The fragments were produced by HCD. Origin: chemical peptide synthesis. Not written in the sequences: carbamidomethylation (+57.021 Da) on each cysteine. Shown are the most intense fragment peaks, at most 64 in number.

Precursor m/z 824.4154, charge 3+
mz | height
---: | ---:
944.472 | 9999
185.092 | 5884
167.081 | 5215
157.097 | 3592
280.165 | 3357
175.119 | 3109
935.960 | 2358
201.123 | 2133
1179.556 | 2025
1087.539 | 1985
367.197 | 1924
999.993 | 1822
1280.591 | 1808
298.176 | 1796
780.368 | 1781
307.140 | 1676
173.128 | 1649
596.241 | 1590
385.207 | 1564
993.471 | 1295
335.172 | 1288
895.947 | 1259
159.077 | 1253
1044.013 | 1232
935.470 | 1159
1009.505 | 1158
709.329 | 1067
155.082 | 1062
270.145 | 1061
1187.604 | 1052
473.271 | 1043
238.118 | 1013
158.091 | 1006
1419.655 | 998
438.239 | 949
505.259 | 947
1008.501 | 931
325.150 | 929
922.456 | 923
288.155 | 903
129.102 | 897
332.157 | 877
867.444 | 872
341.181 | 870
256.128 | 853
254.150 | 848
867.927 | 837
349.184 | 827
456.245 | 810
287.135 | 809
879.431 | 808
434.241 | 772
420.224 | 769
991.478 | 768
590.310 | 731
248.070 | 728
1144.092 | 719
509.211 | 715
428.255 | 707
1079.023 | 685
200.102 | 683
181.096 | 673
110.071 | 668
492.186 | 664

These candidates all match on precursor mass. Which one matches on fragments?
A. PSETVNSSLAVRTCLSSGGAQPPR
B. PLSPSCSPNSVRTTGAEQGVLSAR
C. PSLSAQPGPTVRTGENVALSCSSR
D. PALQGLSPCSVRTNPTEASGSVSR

Answer: C
The number of matched b and y ions is 5 for A, 4 for B, 22 for C and 2 for D.

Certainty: very high, 99%
Matched peaks: 155.08 = int. PG, 157.10 = a2, 158.09 = y1-NH3, 159.08 = int. SA, 167.08 = b2-H2O, 173.13 = int. SL-CO, 175.12 = y1, 185.09 = b2, 200.10 = int. AQ, 201.12 = int. SL, 238.12 = int. GPT-H2O, 248.07 = int. SC, 256.13 = int. GPT, 270.15 = int. SLS-H2O, 280.17 = b3-H2O, 287.14 = int. SAQ, 288.16 = int. SLS, 298.18 = b3, 332.16 = y3-NH3, 349.18 = y3, 367.20 = b4-H2O, 385.21 = b4, 438.24 = b5-H2O, 456.25 = b5, 492.19 = y4-NH3, 509.21 = y4, 596.24 = y5, 709.33 = y6, 780.37 = y7, 867.44 = y16++, 879.43 = y8, 895.95 = y17++, 935.47 = y18-H2O++, 935.96 = y18-NH3++, 944.47 = y18++, 993.47 = y9, 999.99 = y19-NH3++, 1008.50 = y19++, 1044.01 = y20++, 1079.02 = y21-NH3++, 1087.54 = y21++, 1144.09 = y22++, 1179.56 = y11, 1187.60 = y23++, 1280.59 = y12, 1419.66 = y13-NH3